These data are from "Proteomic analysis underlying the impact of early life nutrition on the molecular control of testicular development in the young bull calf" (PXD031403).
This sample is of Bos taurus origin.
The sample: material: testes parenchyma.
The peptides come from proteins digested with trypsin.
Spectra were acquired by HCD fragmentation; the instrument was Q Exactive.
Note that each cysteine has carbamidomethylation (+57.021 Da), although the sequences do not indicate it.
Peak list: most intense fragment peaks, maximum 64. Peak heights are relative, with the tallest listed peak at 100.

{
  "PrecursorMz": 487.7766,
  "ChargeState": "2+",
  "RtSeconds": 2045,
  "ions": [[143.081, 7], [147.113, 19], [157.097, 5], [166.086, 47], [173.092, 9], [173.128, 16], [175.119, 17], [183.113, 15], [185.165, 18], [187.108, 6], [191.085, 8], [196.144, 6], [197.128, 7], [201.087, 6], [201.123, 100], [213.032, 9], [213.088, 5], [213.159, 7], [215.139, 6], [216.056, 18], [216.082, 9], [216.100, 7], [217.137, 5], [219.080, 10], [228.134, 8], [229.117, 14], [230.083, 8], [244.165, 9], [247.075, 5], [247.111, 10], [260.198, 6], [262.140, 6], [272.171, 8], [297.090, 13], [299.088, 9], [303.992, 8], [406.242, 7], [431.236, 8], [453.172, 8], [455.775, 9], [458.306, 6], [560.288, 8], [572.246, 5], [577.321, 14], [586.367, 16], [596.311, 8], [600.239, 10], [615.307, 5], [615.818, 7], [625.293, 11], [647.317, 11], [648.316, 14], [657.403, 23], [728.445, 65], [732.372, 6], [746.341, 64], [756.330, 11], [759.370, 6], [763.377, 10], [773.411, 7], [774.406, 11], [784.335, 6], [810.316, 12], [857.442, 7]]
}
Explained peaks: 175.119 is y1 +R | 458.306 is y4 +VAL | 586.367 is y5 +Q | 657.403 is y6 +A | 728.445 is y7 +A | 247.111 is b2 +VM(+15.99) | 183.113 is b2-CH4SO | 455.775 is prec-CH4SO 2+
Plausible peptides: {"VM(+15.99)AAQVALR": 0.99}
Modifications: oxidation on M2 | Calculated mass: 973.5379 Da | Precursor mass error: +0.8 ppm | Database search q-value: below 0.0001 | Precursor neutral mass: 973.539 Da | Residues the ladder does not order: V1-M2, V6-L8